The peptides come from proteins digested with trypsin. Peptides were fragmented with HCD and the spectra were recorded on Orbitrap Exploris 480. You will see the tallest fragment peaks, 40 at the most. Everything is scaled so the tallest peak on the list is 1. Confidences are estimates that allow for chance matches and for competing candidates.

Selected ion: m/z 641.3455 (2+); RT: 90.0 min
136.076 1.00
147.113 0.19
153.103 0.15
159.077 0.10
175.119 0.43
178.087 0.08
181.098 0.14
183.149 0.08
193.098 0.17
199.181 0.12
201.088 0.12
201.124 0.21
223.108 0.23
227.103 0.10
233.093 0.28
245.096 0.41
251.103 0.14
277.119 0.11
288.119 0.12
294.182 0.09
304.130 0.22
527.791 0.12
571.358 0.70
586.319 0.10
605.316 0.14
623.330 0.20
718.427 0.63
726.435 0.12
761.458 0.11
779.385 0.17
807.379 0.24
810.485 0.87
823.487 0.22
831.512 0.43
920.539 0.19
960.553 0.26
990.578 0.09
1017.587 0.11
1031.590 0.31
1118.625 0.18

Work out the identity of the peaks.
* 136.076 = Imm-Y
* 159.077 = int SA
* 175.119 = y1
* 201.088 = int AE
* 201.124 = int TV
* 223.108 = a2
* 233.093 = b2-H2O
* 251.103 = b2
* 288.119 = int SAE
* 304.130 = b3-H2O
* 571.358 = y5
* 718.427 = y6
* 831.512 = y7
* 960.553 = y8
* 1031.590 = y9
* 1118.625 = y10

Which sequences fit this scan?
YSAELFPTVVR
ID confidence: 99%
Probably co-isolated: AFGRDPYPPPPPPPFLR/3 at m/z 641.01, with y6 726.435, b7 807.379, y7 823.487, y8 920.539, y9 1017.587